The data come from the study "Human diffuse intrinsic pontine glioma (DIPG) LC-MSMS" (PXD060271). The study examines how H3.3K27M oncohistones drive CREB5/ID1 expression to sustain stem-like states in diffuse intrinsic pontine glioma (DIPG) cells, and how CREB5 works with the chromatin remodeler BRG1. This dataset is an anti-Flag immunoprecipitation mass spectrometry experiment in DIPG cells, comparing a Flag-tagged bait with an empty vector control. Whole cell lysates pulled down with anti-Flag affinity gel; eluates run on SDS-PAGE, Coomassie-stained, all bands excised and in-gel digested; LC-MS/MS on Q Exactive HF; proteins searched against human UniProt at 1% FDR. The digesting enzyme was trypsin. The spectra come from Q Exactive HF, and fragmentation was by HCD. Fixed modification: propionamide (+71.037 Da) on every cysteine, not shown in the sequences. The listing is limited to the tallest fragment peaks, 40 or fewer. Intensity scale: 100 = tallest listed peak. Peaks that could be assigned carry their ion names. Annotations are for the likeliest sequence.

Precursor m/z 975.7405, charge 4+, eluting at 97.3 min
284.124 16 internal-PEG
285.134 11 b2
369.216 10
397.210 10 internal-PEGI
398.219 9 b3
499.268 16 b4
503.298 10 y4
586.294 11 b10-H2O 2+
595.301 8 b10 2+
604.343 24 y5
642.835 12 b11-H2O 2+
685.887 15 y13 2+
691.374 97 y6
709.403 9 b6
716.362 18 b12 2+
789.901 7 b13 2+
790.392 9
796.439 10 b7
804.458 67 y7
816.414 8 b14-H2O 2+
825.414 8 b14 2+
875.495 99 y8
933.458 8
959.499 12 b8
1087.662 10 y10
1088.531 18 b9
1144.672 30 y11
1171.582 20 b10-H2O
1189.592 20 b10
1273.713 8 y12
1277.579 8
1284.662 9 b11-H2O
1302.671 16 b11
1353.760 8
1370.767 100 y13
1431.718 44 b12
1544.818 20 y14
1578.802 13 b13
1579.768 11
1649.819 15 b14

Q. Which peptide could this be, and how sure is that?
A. FHLTPLSYETLEFASGFASEQCPEGIVAISTNTLR - almost certain

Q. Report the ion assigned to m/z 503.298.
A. The ion y4 accounts for m/z 503.298: the last 4 residues (NTLR), charge 1+.